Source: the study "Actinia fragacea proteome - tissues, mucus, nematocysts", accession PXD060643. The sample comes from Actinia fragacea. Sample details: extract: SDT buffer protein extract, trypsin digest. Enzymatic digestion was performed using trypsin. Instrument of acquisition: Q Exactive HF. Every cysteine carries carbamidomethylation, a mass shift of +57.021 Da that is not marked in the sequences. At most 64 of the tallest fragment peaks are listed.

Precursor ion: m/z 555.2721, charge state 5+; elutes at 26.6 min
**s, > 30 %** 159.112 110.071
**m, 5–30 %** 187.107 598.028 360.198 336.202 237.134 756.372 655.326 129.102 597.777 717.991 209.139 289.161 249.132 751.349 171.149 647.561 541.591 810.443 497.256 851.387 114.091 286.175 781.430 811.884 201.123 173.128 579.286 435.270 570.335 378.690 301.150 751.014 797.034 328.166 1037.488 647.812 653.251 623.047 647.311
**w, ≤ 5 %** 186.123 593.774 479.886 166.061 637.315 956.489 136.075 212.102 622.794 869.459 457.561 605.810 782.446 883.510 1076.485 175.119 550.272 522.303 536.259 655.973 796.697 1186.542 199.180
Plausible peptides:
  SVVVHVGEDDLGKGGHDDSLTTGHAGGR [very strong]
Modifications: none
Calculated mass: 2771.3223 Da
Mass error: +0.7 ppm
Intensity explained: 73%
Bonds covered: 19 of 27
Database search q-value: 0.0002
From protein: Superoxide dismutase [Cu-Zn] (LOC116305326, A0A6P8IYQ1)
Residues: 115-142
Order not shown by the fragments: S1-V2, G7-E8, G12-K13, G14-H16, T22-G23
Marked peaks:
immonium H 110.071
a2 159.112
internal-SL-CO 173.128
y1 175.119
internal-GK 186.123
b2 187.107
internal-SL 201.123
internal-VH-CO 209.139
internal-VH 237.134
y5++ 249.132
b3 286.175
y3 289.161
y7++ 328.166
internal-VVH 336.202
y4 360.198
y8++ 378.690
internal-VVVH 435.270
y15+++ 479.886
y5 497.256
b5 522.303
y11++ 536.259
y17+++ 541.591
y18+++ 579.286
y12++ 593.774
y7-H2O 637.315
y7 655.326
y20+++ 655.973
y22+++ 717.991
y23+++ 751.014
y23+++ isotope 751.349
y8 756.372
y24+++ 796.697
y24+++ isotope 797.034
y17++ 811.884
y9 869.459
y10 956.489
b10 1037.488
y22++ 1076.485
y12 1186.542